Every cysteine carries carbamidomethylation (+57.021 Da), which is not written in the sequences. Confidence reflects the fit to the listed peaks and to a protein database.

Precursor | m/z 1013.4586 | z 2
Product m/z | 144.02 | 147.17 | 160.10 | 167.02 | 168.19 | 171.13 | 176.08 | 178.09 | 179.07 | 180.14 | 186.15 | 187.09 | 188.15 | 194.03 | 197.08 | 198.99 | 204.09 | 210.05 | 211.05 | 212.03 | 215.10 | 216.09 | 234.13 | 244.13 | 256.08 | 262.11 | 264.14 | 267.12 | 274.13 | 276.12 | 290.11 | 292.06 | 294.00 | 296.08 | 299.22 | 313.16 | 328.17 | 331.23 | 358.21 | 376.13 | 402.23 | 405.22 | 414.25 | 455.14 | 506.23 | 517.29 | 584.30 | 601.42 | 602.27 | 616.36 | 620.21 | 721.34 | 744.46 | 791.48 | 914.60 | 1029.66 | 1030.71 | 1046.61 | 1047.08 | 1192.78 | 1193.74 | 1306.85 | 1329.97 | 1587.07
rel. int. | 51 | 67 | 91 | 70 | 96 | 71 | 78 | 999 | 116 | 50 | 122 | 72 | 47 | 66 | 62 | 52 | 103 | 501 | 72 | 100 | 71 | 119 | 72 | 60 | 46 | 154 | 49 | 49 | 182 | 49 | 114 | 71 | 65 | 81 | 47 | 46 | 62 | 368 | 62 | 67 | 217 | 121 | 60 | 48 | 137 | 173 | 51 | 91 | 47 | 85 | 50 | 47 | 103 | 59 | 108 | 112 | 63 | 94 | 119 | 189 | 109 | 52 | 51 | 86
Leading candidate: NTCEDTLYDGIQVDAPSK
Reliability: 0.99
Modified residues: only the fixed ones
Share of listed intensity explained: 32%
Bond coverage: 14 of 17
Ion assignments: 147.17 y1+, 198.99 b2-NH3+, 216.09 b2+, 234.13 y2+, 313.16 y3-H2O+, 331.23 y3+, 358.21 b3-H2O+, 376.13 b3+, 402.23 y4+, 506.23 y10-H2O++, 517.29 y5+, 616.36 y6+, 620.21 b5+, 721.34 b6+, 744.46 y7+, 914.60 y9+, 1029.66 y10+, 1030.71 y10+ iso1, 1192.78 y11+, 1193.74 y11+ iso1

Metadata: Digest: trypsin. Ion dissociation was performed by HCD. Low-resolution MS/MS; allow 0.5 m/z on fragment masses.